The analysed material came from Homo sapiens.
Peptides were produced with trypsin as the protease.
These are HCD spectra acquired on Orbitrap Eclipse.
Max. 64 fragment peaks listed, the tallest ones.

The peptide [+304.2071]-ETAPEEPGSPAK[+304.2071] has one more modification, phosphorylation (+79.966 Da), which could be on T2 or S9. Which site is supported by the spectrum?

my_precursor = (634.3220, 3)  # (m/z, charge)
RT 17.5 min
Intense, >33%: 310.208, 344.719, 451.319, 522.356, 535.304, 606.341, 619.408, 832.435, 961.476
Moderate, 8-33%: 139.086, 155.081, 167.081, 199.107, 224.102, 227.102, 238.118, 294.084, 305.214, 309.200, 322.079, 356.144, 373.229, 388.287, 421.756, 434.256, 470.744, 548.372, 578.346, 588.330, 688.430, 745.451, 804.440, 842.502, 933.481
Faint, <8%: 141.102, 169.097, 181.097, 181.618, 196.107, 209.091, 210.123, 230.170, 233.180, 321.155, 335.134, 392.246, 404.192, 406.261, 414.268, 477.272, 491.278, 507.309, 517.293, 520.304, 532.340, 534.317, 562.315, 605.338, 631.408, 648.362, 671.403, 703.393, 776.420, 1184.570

Placement on S9 fits b2 at 535.304, b3 at 606.341 and b6 at 961.476; placement on T2 does not. site: S9 | peptide: [+304.2071]-ETAPEEPGS[+79.9663]PAK[+304.2071].

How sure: 99%
Fragment assignments: 451.32: y1, 522.36: y2, 619.41: y3, 310.21: y3++, 470.74: y6++, 434.26: b1, 535.30: b2, 606.34: b3, 703.39: b4, 832.44: b5, 961.48: b6, 688.43: y4-H3PO4, 344.72: y4-H3PO4++, 745.45: y5-H3PO4, 373.23: y5-H3PO4++, 842.50: y6-H3PO4, 421.76: y6-H3PO4++, 517.29: b2-H2O, 588.33: b3-H2O, 1184.57: b9-H3PO4, 406.26: a1, 507.31: a2, 578.35: a3, 804.44: a5, 933.48: a6, 141.10: AP-CO internal, 155.08: PG internal, 169.10: AP internal, 199.11: PE-CO internal, 209.09: PE-H2O internal, 227.10: PE internal, 322.08: PGS[+79.9663] internal, 356.14: PEE internal, 305.21: tag ion